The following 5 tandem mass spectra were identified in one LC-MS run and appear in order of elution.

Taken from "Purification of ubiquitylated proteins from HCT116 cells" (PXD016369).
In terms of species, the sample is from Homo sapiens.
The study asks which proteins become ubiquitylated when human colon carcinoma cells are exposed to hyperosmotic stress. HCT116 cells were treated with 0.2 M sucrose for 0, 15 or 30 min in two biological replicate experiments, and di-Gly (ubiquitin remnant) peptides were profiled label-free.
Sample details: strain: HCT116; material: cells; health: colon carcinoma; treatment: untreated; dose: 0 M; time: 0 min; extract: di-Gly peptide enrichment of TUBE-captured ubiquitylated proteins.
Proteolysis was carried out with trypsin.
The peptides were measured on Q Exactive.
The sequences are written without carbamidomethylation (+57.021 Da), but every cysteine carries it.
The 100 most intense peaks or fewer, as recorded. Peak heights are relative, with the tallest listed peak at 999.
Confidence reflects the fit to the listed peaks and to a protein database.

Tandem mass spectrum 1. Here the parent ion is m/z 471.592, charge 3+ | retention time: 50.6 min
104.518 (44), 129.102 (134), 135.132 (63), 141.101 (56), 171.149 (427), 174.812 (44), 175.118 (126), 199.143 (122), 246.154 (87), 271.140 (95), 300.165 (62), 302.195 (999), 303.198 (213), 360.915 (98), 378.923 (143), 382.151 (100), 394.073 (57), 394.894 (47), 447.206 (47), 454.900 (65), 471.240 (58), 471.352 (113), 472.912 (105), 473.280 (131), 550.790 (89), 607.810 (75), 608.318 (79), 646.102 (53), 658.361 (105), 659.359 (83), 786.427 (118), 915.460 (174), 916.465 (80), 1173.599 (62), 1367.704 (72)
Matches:
#1 VVGK[GG]EQGQNLAR: near certain, 99%
Monoisotopic mass: 1411.7532 Da
Intensity explained: 32%
Measured neutral mass: 1411.754 Da
What each peak is: a2 (171.149), y1 (175.118), b2 (199.143), y2 (246.154), y4 (473.280), y10++ (607.810), y6 (658.361), y6 iso1 (659.359), y8 (915.460), y8 iso1 (916.465)

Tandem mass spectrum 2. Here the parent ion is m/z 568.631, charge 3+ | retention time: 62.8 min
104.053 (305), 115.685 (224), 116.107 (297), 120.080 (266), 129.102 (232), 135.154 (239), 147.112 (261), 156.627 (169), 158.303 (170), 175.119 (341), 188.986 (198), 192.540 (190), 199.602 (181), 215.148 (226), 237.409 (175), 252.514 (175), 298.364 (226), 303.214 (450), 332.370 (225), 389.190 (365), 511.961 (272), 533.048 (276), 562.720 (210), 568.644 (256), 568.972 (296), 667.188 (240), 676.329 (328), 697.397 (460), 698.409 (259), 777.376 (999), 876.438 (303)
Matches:
#1 K[GG]GVAINMVTEEDKR: very likely, 90%
Monoisotopic mass: 1702.8672 Da
Intensity explained: 43%
Measured neutral mass: 1702.871 Da
What each peak is: imm. M (104.053), y1 (175.119), a1 (215.148), y2 (303.214), y6++ (389.190), y5 (676.329), b6 (697.397), y6 (777.376), y7 (876.438)

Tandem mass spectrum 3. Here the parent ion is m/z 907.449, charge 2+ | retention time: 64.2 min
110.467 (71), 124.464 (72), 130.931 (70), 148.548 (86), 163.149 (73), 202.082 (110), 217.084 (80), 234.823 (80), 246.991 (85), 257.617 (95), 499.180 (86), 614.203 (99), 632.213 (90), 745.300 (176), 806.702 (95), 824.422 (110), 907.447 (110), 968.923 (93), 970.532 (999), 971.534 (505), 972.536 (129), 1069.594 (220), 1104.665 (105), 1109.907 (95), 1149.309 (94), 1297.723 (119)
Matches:
#1 NSDEADLVPAK[GG]EANVK: very likely, 85%
#2 other: long shot, 15%
Monoisotopic mass: 1812.8854 Da
Intensity explained: 67%
Measured neutral mass: 1812.883 Da
What each peak is: b2 (202.082), b5-H2O (499.180), b6-H2O (614.203), b6 (632.213), b7 (745.300), prec++ (907.447), y8 (970.532), y8 iso1 (971.534), y8 iso2 (972.536), y9 (1069.594), y11 (1297.723)

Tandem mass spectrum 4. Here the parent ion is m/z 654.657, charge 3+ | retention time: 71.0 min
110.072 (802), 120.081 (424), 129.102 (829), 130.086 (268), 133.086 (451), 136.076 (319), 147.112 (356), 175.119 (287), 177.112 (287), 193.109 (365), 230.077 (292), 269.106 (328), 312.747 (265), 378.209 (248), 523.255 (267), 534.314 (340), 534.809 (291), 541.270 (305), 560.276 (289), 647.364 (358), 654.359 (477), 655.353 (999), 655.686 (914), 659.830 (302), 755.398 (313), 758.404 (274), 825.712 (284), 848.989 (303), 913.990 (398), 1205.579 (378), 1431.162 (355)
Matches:
#1 DNTAK[GG]LFDSTTLEHQK: very likely, 90%
Monoisotopic mass: 1960.9490 Da
Intensity explained: 39%
Measured neutral mass: 1960.949 Da
What each peak is: imm. H (110.072), imm. F (120.081), y1-H2O (129.102), y1-NH3 (130.086), y1 (147.112), b2 (230.077), y6++ (378.209), y4-H2O (523.255), y4 (541.270), y11++ (659.830), y6 (755.398), y10 (1205.579)

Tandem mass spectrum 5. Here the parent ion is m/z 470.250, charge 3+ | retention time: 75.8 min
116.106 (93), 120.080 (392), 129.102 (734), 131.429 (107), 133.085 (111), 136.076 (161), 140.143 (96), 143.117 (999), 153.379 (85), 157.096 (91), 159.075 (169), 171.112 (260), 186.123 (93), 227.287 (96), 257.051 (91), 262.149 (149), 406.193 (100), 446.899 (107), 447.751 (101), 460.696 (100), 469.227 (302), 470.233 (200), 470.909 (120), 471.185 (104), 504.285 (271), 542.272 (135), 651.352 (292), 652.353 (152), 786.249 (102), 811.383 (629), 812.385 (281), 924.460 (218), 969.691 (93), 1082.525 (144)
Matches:
#1 GLGVSALCFK[GG]SR: near certain, 99%
Monoisotopic mass: 1407.7293 Da
Intensity explained: 68%
Measured neutral mass: 1407.728 Da
What each peak is: imm. F (120.080), int(GV-CO) (129.102), a2 (143.117), int(GV) (157.096), int(SA) (159.075), b2 (171.112), y2 (262.149), y5++ (406.193), y3 (504.285), y4 (651.352), y4 iso1 (652.353), y5 (811.383), y5 iso1 (812.385), y6 (924.460), y8 (1082.525)